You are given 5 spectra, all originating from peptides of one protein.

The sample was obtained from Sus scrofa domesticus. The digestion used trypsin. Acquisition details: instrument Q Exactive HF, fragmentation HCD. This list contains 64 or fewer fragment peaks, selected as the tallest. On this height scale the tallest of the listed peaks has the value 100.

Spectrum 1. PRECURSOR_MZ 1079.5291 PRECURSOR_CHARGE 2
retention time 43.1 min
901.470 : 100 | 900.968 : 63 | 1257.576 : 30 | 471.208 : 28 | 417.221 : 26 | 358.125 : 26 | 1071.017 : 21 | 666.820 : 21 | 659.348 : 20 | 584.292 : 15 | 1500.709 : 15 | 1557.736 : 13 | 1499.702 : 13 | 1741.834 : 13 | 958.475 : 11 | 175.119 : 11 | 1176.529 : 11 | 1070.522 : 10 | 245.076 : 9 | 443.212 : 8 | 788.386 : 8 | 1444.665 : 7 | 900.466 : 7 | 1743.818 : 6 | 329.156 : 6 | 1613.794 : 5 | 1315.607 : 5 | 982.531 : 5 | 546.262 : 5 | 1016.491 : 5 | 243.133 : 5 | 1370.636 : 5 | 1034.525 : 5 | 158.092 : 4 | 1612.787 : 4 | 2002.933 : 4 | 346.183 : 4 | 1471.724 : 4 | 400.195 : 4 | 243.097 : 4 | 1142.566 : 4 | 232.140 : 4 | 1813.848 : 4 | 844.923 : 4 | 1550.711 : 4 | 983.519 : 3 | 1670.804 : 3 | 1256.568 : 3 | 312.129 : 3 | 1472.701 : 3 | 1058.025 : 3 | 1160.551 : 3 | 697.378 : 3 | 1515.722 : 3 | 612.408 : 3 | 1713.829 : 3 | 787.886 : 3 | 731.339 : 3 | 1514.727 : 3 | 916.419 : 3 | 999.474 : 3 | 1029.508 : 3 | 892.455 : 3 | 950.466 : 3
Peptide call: [Acetyl]-AEDLILERC[Carbamidomethyl]DLELEANGR (secure)
Fragment assignments: 175.119 (y1 +R), 232.140 (y2 +G), 346.183 (y3 +N), 417.221 (y4 +A), 546.262 (y5 +E), 659.348 (y6 +L), 788.386 (y7 +E), 901.470 (y8 +L), 1016.491 (y9 +D), 1176.529 (y10 +C[Carbamidomethyl]), 666.820 (y11++ +R), 731.339 (y12++ +E), 787.886 (y13++ +L), 900.968 (y15++ +LI), 958.475 (y16++ +D), 243.097 (b2 +[Acetyl]-AE), 358.125 (b3 +D), 471.208 (b4 +L), 584.292 (b5 +I), 697.378 (b6 +L), 1257.576 (b10), 1499.702 (b12 +LE), 1612.787 (b13 +L), 1741.834 (b14 +E), 158.092 (y1-NH3), 329.156 (y3-NH3), 400.195 (y4-NH3), 999.474 (y9-NH3), 1315.607 (y11-NH3), 1557.736 (y13-NH3), 1670.804 (y14-NH3), 892.455 (y15-NH3++), 443.212 (a4), 1713.829 (a14), 1070.522 (prec-H2O++), 1071.017 (prec-NH3++), 243.133 (int. LE), 245.076 (int. ED), 1500.709 (b12 13C), 1613.794 (b13 13C)

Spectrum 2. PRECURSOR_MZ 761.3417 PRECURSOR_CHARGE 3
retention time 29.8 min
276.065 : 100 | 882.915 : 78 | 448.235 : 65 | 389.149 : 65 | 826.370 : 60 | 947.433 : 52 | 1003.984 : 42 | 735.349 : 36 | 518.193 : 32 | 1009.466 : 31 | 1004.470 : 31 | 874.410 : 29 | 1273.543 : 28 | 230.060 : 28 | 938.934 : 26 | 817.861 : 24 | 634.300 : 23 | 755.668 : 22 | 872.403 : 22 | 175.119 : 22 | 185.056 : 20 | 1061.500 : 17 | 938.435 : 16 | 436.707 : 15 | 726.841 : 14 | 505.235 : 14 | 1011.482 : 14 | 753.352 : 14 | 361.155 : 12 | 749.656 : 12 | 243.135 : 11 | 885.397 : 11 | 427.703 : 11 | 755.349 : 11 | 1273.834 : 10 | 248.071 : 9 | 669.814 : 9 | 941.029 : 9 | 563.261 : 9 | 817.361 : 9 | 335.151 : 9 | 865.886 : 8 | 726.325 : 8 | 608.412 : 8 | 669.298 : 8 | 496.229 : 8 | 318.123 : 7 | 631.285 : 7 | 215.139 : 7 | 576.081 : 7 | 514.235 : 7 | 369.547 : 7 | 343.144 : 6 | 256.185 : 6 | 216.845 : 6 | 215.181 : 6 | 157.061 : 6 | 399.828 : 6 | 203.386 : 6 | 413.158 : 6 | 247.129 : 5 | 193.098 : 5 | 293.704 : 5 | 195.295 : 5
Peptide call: C[Carbamidomethyl]DLELEANGRDHHTADLC[Carbamidomethyl]R (secure)
Fragment assignments: 175.119 (y1 +R), 335.151 (y2 +C[Carbamidomethyl]), 448.235 (y3 +L), 563.261 (y4 +D), 634.300 (y5 +A), 735.349 (y6 +T), 872.403 (y7 +H), 436.707 (y7++), 1009.466 (y8 +H), 505.235 (y8++), 726.325 (y12++), 826.370 (y14++ +EA), 882.915 (y15++ +L), 947.433 (y16++ +E), 1003.984 (y17++ +L), 1061.500 (y18++ +D), 276.065 (b2 +C[Carbamidomethyl]D), 389.149 (b3 +L), 518.193 (b4 +E), 631.285 (b5 +L), 1273.543 (b11), 318.123 (y2-NH3), 427.703 (y7-H2O++), 496.229 (y8-H2O++), 817.361 (y14-H2O++), 817.861 (y14-NH3++), 874.410 (y15-NH3++), 938.435 (y16-H2O++), 938.934 (y16-NH3++), 248.071 (a2), 361.155 (a3), 755.349 (prec-H2O+++), 755.668 (prec-NH3+++), 215.139 (int. LE-CO), 243.135 (int. LE)

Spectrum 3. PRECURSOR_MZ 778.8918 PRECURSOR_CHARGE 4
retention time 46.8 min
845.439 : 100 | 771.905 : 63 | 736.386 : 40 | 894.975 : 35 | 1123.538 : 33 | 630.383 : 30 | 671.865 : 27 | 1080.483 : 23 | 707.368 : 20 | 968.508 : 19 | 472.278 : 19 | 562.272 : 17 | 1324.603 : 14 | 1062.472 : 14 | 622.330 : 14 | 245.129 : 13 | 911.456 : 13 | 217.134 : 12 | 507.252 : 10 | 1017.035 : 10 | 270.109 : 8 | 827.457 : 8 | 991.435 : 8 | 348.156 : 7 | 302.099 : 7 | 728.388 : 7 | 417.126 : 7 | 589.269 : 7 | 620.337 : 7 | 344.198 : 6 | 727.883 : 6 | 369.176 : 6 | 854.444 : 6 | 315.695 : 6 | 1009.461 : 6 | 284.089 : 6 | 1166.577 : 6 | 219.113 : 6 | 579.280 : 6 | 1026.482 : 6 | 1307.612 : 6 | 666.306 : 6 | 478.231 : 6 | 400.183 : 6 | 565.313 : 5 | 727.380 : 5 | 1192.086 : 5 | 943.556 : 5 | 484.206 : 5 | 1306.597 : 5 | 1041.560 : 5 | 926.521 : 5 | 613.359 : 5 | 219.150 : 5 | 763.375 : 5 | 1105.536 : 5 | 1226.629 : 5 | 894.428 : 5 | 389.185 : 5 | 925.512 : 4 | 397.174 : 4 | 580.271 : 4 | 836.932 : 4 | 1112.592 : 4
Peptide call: EGDLSTKYDAPFVFAEVNADVVDWIRR (secure)
Fragment assignments: 630.383 (y4), 315.695 (y4++), 943.556 (y7 +VVD), 472.278 (y7++), 565.313 (y9++ +AD), 622.330 (y10++ +N), 671.865 (y11++ +V), 736.386 (y12++ +E), 771.905 (y13++ +A), 845.439 (y14++ +F), 894.975 (y15++ +V), 968.508 (y16++ +F), 1017.035 (y17++ +P), 302.099 (b3 +EGD), 894.428 (b8), 1080.483 (b10 +DA), 589.269 (b11++ +P), 1324.603 (b12 +F), 613.359 (y4-NH3), 728.388 (y5-NH3), 827.457 (y6-NH3), 926.521 (y7-NH3), 1112.592 (y9-NH3), 1226.629 (y10-NH3), 727.380 (y12-H2O++), 836.932 (y14-NH3++), 284.089 (b3-H2O), 397.174 (b4-H2O), 484.206 (b5-H2O), 991.435 (b9-H2O), 1062.472 (b10-H2O), 580.271 (b11-H2O++), 1306.597 (b12-H2O), 217.134 (int. PF-CO), 219.113 (int. FA), 245.129 (int. PF), 344.198 (int. PFV), 348.156 (int. FAE), 400.183 (int. VNAD), 478.231 (int. KYDA), 727.883 (y12-H2O++ 13C)

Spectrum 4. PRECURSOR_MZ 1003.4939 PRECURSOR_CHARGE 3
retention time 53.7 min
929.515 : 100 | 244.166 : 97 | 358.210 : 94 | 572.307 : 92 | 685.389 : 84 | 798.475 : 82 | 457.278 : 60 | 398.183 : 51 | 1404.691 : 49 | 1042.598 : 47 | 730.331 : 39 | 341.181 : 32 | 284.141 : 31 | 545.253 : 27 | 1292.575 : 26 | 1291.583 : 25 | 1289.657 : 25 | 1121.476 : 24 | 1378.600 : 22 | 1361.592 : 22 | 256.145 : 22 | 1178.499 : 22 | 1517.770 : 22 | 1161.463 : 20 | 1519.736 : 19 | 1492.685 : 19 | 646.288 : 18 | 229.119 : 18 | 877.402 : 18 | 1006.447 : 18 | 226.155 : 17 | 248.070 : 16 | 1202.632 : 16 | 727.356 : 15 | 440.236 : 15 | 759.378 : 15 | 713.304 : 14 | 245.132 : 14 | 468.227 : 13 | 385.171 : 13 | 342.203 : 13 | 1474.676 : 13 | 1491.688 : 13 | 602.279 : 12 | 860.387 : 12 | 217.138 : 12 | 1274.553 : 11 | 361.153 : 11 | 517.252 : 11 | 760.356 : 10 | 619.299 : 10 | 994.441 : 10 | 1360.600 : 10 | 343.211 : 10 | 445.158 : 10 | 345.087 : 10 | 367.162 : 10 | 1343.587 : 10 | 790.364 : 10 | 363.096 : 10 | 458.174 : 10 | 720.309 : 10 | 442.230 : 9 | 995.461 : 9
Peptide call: SIPWNFGQFEDGILDSC[Carbamidomethyl]LMLLDVNPK (secure)
Fragment assignments: 244.166 (y2 +PK), 358.210 (y3 +N), 457.278 (y4 +V), 572.307 (y5 +D), 685.389 (y6 +L), 798.475 (y7 +L), 929.515 (y8 +M), 1042.598 (y9 +L), 1202.632 (y10 +C[Carbamidomethyl]), 1289.657 (y11 +S), 1404.691 (y12 +D), 1517.770 (y13 +L), 1378.600 (b12), 1491.688 (b13 +I), 226.155 (y2-H2O), 341.181 (y3-NH3), 727.356 (b6-H2O), 1360.600 (b12-H2O), 1361.592 (b12-NH3), 1474.676 (b13-NH3), 217.138 (int. LM-CO), 229.119 (int. LD), 245.132 (int. LM), 248.070 (int. SC[Carbamidomethyl]), 256.145 (int. PW-CO), 284.141 (int. PW), 342.203 (int. ILD), 345.087 (int. DSC[Carbamidomethyl]-H2O), 361.153 (int. SC[Carbamidomethyl]L), 363.096 (int. DSC[Carbamidomethyl]), 398.183 (int. PWN), 442.230 (int. LDVN), 545.253 (int. PWNF), 730.331 (int. PWNFGQ), 1492.685 (b13 13C)

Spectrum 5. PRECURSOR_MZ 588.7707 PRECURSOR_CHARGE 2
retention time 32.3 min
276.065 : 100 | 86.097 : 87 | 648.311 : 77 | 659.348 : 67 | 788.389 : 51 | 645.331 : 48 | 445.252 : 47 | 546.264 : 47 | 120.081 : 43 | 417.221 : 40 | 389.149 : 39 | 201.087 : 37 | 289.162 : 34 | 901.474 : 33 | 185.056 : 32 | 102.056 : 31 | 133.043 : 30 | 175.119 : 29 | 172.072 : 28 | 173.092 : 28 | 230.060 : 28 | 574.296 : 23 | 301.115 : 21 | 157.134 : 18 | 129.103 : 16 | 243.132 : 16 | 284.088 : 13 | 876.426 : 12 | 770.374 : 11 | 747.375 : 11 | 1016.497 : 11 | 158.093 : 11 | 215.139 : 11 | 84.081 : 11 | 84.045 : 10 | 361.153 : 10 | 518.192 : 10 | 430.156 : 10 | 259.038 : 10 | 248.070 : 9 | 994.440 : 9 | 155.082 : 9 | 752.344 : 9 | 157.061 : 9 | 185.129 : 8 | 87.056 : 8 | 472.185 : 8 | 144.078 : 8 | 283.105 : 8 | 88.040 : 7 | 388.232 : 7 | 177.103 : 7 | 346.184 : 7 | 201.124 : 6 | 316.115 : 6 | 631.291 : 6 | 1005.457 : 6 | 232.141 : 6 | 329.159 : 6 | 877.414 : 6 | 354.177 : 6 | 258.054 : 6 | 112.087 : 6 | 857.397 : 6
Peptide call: C[Carbamidomethyl]DLELEANGR (secure)
Fragment assignments: 175.119 (y1 +R), 232.141 (y2 +G), 346.184 (y3 +N), 417.221 (y4 +A), 546.264 (y5 +E), 659.348 (y6 +L), 788.389 (y7 +E), 901.474 (y8 +L), 1016.497 (y9 +D), 276.065 (b2 +C[Carbamidomethyl]D), 389.149 (b3 +L), 518.192 (b4 +E), 158.093 (y1-NH3), 329.159 (y3-NH3), 770.374 (y7-H2O), 258.054 (b2-H2O), 133.043 (a1), 248.070 (a2), 361.153 (a3), 144.078 (int. NG-CO), 172.072 (int. NG), 215.139 (int. LE-CO), 243.132 (int. LE), 84.045 (immonium E-H2O), 86.097 (immonium L/I), 87.056 (immonium N), 88.040 (immonium D), 102.056 (immonium E), 112.087 (immonium R-NH3)
Another precursor seems to contribute: AEVQDKGEFLAEGGGVR, 3+, precursor 587.96. Ions: 201.087 (b2), 388.232 (y4), 445.252 (y5), 574.296 (y6), 645.331 (y7), 857.397 (b8)

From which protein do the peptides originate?
Protein-glutamine gamma-glutamyltransferase 2 (TGM2, A0A0B8RZZ6).

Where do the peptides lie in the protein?
AEDLILERCDLELEANGR (2-19), CDLELEANGR (10-19), CDLELEANGRDHHTADLCR (10-28), SIPWNFGQFEDGILDSCLMLLDVNPK (177-202), EGDLSTKYDAPFVFAEVNADVVDWIRR (381-407).

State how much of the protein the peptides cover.
Coverage by residue: 80 of 687 (12%).